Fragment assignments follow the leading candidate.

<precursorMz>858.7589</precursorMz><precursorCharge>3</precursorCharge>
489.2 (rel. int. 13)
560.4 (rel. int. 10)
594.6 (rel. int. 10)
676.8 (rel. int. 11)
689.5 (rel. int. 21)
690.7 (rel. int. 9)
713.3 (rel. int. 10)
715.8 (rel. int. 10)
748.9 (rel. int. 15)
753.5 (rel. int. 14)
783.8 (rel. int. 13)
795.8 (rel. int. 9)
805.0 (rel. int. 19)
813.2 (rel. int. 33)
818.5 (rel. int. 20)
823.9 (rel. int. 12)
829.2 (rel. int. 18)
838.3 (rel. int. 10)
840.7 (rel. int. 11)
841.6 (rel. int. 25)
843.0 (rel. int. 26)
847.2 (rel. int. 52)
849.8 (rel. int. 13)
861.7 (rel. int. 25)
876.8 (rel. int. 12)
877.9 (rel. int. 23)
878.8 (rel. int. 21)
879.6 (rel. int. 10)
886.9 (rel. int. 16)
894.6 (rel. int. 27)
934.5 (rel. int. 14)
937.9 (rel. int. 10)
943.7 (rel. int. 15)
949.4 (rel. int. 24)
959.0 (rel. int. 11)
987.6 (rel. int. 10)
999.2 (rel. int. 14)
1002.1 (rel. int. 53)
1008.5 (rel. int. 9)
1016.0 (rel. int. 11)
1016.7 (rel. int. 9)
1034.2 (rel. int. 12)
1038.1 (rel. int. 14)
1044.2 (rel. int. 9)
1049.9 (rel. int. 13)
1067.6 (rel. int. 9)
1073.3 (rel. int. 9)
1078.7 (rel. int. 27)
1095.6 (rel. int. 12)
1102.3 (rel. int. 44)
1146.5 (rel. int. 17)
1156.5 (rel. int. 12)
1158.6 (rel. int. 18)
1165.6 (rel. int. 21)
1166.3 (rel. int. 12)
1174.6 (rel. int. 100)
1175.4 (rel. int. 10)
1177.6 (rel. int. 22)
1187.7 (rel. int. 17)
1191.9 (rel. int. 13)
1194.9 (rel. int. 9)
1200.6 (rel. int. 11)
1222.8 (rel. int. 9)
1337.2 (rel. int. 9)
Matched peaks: y21²⁺ (1174.6), b15²⁺ (813.2), y9 (1078.7), y15²⁺ (894.6), y8 (949.4), y10 (1177.6), y6 (689.5), y7 (818.5), y14²⁺ (829.2), y20²⁺ (1146.5), b11 (1187.7), b17²⁺ (943.7), y18²⁺ (1038.1), y4 (489.2), y19²⁺ (1095.6), y16²⁺ (959.0), b22²⁺ (1200.6), y17²⁺ (987.6), y5 (560.4), b11²⁺ (594.6)
Putative peptide: LLGTDTGEMRLPLVEMEEANEAR (prob. 99%)
Modifications: none
Chemical formula: C107H180N30O39S2
Backbone bonds with an ion: 17 of 22
Precursor neutral mass: 2573.255 Da
Residues the ladder does not order: R10-L11, P12-L13, N20-A22

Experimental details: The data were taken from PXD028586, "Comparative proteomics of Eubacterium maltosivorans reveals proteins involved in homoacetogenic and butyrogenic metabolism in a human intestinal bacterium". organism=Eubacterium maltosivorans. The sample: material: cells; time: late exponential phase. Peptides were generated by digestion with trypsin. Note that the data were acquired on LTQ Orbitrap with CID fragmentation. Low-resolution MS/MS; allow 0.5 m/z on fragment masses.